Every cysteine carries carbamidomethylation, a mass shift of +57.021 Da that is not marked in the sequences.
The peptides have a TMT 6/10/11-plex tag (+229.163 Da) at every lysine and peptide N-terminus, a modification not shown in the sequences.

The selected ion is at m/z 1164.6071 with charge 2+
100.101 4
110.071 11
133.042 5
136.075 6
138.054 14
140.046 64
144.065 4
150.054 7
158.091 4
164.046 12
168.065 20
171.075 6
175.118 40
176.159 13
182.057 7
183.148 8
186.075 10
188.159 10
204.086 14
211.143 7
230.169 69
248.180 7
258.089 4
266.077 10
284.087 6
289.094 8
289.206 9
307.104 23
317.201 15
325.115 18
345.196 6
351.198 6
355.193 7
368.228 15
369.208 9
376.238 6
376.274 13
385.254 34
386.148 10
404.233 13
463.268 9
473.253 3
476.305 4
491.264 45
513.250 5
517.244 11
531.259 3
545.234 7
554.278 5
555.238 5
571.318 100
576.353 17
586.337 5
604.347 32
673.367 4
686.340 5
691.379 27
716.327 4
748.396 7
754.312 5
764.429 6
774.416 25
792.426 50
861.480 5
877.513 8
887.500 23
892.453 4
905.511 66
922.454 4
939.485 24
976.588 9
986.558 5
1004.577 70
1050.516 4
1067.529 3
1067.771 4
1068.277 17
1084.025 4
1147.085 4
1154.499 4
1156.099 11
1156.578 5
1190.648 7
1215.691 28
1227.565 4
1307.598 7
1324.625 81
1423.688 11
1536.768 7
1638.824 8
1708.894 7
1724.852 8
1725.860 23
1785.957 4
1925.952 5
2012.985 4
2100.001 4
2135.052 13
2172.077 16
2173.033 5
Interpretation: SSSISTLVPCQPGVDGEPIR [almost certain]
Chemical formula: C96[13C]4H167N26[15N]O34S
Theoretical neutral mass: 2327.1994 Da
Intensity explained: 63%
Protein: Strictosidine synthase conserved region domain-containing protein (NEMVEDRAFT_v1g99165, A7RZV5)
Precursor neutral mass: 2327.200 Da
Order taken from the database: C10-Q11, P12-V14, G16-E17, P18-I19
Fragment assignments:
- 175.12: y1
- 385.25: y3
- 571.32: y5
- 686.34: y6
- 939.49: y9
- 1227.57: y11
- 1324.63: y12
- 1423.69: y13
- 1536.77: y14
- 1724.85: y16
- 317.20: b1
- 404.23: b2
- 491.26: b3
- 604.35: b4
- 691.38: b5
- 792.43: b6
- 905.51: b7
- 1004.58: b8
- 158.09: y1-17
- 368.23: y3-17
- 922.45: y9-17
- 1050.52: y10-17
- 1307.60: y12-17
- 473.25: b3-18
- 586.34: b4-18
- 673.37: b5-18
- 774.42: b6-18
- 887.50: b7-18
- 1925.95: b17-18
- 289.21: a1
- 376.24: a2
- 463.27: a3
- 576.35: a4
- 764.43: a6
- 877.51: a7
- 976.59: a8
- 183.15: int PI-28
- 211.14: int PI
- 258.09: int PC
- 289.09: int CQ
- 386.15: int PCQ
- 555.24: int PGVDGE
- 133.04: imm C(cam)
- 230.17: cleaved tag

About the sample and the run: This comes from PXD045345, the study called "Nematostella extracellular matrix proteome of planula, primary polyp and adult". The sample was taken from Nematostella vectensis. Experimental condition: material: decellularized mesoglea (extracellular matrix). Proteins were proteolysed with trypsin. The spectra were recorded on Q Exactive.